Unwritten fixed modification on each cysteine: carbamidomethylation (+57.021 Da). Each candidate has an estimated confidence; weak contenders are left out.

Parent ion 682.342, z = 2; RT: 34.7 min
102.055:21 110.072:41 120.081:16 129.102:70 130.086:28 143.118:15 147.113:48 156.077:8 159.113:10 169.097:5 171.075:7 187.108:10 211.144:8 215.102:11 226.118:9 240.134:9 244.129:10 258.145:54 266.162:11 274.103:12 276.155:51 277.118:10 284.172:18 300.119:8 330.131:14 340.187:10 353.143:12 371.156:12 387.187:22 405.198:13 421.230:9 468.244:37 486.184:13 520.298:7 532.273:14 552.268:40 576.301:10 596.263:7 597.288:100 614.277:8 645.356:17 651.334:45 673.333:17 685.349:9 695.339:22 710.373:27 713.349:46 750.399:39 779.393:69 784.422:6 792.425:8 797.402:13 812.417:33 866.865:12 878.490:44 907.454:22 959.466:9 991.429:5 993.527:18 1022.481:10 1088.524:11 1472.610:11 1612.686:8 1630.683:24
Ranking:
#1 [Gln->pyro-Glu]-QTSADKVVFEEK 0.99
Monoisotopic mass: 1362.6667 Da
Explained intensity: 56%
Bond coverage: 10 of 11
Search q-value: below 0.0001
Protein: Cleft lip and palate transmembrane protein 1 (SMACR_06623, A0A8S8ZLQ5)
What each peak is:
129.10,y1-H2O
258.15,y2-H2O
276.16,y2
147.11,y1
713.35,b7
651.33,y5
878.49,y7
552.27,y4
750.40,y6
812.42,b8
130.09,y1-NH3
695.34,b7-H2O
387.19,y3-H2O
102.06,immonium E
993.53,y8
673.33,prec-H2O²⁺
120.08,immonium F
405.20,y3
486.18,b5
371.16,b4
274.10,internal SAD
353.14,b4-H2O
1088.52,b10
244.13,internal DK
277.12,internal FE
576.30,y10²⁺
685.35,a7
300.12,b3
614.28,b6
596.26,b6-H2O
784.42,a8

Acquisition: Sample: Sordaria macrospora. Sample conditions: strain: R19027 (wild type); genotype: wild type; genome: PRJNA391581; material: mycelium; time: 7 days; medium: BMM liquid medium; method: trypsin digestion, pH 8. Digestion: trypsin.